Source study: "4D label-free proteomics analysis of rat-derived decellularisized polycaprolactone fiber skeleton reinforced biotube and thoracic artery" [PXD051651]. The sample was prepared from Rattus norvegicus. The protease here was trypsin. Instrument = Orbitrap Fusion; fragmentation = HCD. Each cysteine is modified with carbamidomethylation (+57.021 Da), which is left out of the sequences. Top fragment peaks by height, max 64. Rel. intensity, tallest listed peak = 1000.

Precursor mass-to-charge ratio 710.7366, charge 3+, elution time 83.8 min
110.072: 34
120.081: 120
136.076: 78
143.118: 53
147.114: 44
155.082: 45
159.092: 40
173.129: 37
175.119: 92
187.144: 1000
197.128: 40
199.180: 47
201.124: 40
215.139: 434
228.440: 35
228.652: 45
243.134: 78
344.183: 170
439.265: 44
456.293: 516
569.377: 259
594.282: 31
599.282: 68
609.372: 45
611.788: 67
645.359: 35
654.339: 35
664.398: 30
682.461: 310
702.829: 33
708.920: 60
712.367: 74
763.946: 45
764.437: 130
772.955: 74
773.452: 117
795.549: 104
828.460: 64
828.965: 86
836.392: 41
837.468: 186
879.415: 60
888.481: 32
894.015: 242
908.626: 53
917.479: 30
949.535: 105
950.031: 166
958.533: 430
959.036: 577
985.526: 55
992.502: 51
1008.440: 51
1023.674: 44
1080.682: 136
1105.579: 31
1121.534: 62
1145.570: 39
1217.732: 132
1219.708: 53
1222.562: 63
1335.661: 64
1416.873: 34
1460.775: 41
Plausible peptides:
#1 TLELEQAQHGDLLLLPALR, probability 99%
Modified residues: none; Elemental formula: C95H160N26O29; Theoretical neutral mass: 2129.1845 Da
Ions assigned:
175.119 → y1
456.293 → y4
228.652 → y4++
569.377 → y5
682.461 → y6
795.549 → y7
908.626 → y8
1023.674 → y9
1080.682 → y10
1217.732 → y11
609.372 → y11++
708.920 → y13++
772.955 → y14++
837.468 → y15++
894.015 → y16++
958.533 → y17++
215.139 → b2
344.183 → b3
1222.562 → b11
611.788 → b11++
1335.661 → b12
439.265 → y4-NH3
664.398 → y12-H2O++
763.946 → y14-H2O++
764.437 → y14-NH3++
828.460 → y15-H2O++
949.535 → y17-H2O++
950.031 → y17-NH3++
197.128 → b2-H2O
828.965 → b15-H2O++
187.144 → a2
243.134 → internal LE
110.072 → imm(H)
773.452 → y14++ isotope
959.036 → y17++ isotope